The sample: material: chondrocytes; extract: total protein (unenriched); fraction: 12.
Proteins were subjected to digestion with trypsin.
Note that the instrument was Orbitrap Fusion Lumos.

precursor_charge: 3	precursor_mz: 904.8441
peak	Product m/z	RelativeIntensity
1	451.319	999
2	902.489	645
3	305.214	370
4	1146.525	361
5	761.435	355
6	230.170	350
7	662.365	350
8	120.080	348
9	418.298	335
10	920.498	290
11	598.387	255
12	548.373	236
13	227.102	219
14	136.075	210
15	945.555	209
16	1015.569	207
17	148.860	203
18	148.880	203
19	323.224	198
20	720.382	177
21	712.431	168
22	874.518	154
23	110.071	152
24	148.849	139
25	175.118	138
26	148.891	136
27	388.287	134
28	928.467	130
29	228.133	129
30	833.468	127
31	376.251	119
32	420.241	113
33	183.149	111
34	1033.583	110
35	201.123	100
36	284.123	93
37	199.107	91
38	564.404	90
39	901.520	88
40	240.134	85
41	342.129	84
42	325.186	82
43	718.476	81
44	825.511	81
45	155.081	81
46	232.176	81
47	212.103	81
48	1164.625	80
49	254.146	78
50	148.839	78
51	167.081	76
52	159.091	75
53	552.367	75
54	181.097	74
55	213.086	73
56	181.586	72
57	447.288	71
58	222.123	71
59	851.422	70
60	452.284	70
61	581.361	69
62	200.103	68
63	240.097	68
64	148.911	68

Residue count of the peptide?
Residues: 20.

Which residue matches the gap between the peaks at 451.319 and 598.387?
Taking the difference yields 147.068, in agreement with phenylalanine (F), residue mass 147.068.

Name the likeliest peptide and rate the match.
[+304.2071]-AASEGLSLMLIGPEDVINFK[+304.2071]
Confidence: 0.99

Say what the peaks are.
[(120.080, "immonium F"), (284.123, "internal GPE"), (305.214, "tag ion"), (342.129, "internal PED"), (376.251, "b1"), (447.288, "b2"), (451.319, "y1"), (581.361, "y2-NH3"), (598.387, "y2"), (712.431, "y3"), (720.382, "b5"), (825.511, "y4"), (833.468, "b6"), (902.489, "b7-H2O"), (920.498, "b7"), (1015.569, "b8-H2O"), (1033.583, "b8"), (1164.625, "b9")]

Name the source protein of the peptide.
ATP-dependent RNA helicase DDX24 (Ddx24, Q9ESV0), residues 681 to 700.

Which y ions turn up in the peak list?
y1, y2, y3 and y4.